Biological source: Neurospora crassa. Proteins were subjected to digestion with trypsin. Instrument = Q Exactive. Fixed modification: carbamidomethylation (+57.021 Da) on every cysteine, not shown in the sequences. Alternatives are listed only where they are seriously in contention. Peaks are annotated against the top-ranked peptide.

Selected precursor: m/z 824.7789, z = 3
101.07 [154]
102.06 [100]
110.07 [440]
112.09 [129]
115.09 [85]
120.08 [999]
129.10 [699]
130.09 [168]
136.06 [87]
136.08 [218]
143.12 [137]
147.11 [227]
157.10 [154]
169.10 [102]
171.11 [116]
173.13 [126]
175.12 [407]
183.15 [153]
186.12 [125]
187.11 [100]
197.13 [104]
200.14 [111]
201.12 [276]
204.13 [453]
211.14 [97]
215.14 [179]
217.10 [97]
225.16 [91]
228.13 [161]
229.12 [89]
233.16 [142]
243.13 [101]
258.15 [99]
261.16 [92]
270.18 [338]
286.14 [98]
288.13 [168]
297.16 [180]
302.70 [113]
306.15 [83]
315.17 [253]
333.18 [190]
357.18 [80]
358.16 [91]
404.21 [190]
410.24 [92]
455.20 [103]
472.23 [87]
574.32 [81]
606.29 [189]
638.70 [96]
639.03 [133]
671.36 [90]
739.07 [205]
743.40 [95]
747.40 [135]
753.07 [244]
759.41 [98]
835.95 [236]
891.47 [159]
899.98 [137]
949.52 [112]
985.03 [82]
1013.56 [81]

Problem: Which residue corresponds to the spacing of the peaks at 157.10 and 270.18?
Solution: Gap of 113.08 observed, consistent with residue mass 113.08 for leucine or isoleucine (L/I).

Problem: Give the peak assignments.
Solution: y1 +K at 147.11, y2 +G at 204.13, y3 +E at 333.18, y4 +A at 404.21, y6 +GL at 574.32, y11 at 1013.56, y16²⁺ at 743.40, y18²⁺ +GQ at 835.95, y19²⁺ +Q at 899.98, y20²⁺ +V at 949.52, y21²⁺ +A at 985.03, b2 +GV at 157.10, b3 +I at 270.18, y1-NH3 at 130.09, y2-H2O at 186.12, y2-NH3 at 187.11, y3-H2O at 315.17, a2 at 129.10, int AV-CO at 143.12, int AV at 171.11, int PL-CO at 183.15, int VQ-CO at 200.14, int PL at 211.14, int VQ at 228.13, int IF-CO at 233.16, int SAV at 258.15, int IF at 261.16, int FSA-H2O at 288.13, int FSA at 306.15, Imm-Q at 101.07, Imm-E at 102.06, Imm-R-NH3 at 112.09, Imm-F at 120.08

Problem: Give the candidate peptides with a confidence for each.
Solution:
* GVIFSAVQGQGATSRPLGTAGLAEGK - firm, 99%

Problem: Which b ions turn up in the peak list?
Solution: b2 and b3.

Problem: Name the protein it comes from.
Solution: 3'(2'),5'-bisphosphate nucleotidase (NCU04069, Q7RZE9), residues 267 to 292.

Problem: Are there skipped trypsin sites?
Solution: No missed sites.